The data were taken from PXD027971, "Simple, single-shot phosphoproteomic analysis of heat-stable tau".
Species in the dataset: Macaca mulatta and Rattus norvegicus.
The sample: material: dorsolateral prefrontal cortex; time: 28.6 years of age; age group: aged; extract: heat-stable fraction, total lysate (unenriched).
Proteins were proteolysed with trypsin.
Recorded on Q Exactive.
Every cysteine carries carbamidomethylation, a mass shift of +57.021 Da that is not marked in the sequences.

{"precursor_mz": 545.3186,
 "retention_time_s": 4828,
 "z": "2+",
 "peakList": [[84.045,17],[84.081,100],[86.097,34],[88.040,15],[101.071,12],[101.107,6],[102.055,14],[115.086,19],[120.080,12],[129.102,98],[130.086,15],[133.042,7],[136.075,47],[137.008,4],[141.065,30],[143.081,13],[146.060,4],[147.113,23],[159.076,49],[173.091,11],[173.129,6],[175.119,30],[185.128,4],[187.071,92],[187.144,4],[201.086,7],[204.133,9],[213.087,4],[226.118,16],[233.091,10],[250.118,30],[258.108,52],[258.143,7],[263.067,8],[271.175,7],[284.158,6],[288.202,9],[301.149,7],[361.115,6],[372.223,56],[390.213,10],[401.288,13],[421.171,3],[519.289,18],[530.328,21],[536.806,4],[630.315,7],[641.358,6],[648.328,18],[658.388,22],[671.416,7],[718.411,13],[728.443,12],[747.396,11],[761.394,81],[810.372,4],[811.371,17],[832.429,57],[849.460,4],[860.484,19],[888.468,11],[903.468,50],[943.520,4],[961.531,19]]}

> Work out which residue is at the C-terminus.
It is lysine (K).

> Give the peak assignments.
y1 = 147.113; y3 = 372.223; y4 = 519.289; y5 = 648.328; y6 = 747.396; y7 = 860.484; y8 = 961.531; b6 = 718.411; b8 = 943.520; y1-H2O = 129.102; y1-NH3 = 130.086; y2-NH3 = 258.143; y5-H2O = 630.315; a1 = 101.107; precursor-NH3++ = 536.806; imm. E-H2O = 84.045; imm. K-NH3 = 84.081; imm. L/I = 86.097; imm. Q = 101.071; imm. E = 102.055; imm. F = 120.080

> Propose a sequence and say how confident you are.
1) KTLVEFPQK	0.99

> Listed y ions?
y1, y3, y4, y5, y6, y7 and y8.

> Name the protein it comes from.
NADH dehydrogenase [ubiquinone] flavoprotein 3, mitochondrial isoform a (NDUFV3, H9FUU3, Macaca mulatta), residues 119 to 127 (other genes whose proteins hold it: 1).